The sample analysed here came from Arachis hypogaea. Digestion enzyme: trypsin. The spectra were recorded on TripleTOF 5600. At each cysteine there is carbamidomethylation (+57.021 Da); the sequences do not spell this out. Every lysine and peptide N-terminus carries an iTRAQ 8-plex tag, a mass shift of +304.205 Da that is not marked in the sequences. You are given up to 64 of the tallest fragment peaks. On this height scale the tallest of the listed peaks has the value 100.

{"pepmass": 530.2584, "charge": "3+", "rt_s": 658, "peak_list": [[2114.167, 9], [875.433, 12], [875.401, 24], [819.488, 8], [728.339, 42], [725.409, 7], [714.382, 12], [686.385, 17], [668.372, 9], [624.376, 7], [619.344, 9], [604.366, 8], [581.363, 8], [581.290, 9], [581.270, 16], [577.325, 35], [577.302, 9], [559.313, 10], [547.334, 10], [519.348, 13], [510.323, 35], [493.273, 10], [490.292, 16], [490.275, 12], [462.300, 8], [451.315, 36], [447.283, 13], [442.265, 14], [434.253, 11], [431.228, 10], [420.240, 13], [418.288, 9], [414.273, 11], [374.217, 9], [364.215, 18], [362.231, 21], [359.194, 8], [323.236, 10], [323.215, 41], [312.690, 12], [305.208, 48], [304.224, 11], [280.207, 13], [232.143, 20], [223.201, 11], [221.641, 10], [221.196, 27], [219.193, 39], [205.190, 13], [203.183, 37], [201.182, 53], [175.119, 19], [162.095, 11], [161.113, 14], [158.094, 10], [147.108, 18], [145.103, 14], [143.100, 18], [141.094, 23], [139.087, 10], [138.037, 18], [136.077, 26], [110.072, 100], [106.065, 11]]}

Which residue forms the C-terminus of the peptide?
Arginine, i.e. R.

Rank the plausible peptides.
GQSHFFGYEGR
Probability: 0.99

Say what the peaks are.
110.072: immonium H, 136.077: immonium Y, 158.094: y1-NH3, 175.119: y1, 232.143: y2, 362.231: b1, 431.228: b5++, 462.300: a2, 490.292: b2, 559.313: b3-H2O, 577.325: b3, 581.270: y5, 686.385: a4, 714.382: b4, 728.339: y6, 875.401: y7

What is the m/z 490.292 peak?
m/z 490.292, ion b2, the first 2 residues (GQ), charge 1+.

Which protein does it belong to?
Pyrophosphate--fructose 6-phosphate 1-phosphotransferase subunit beta (PFP-BETA, A0A445DJS6), residues 500 to 510 (other genes whose proteins hold it: 1).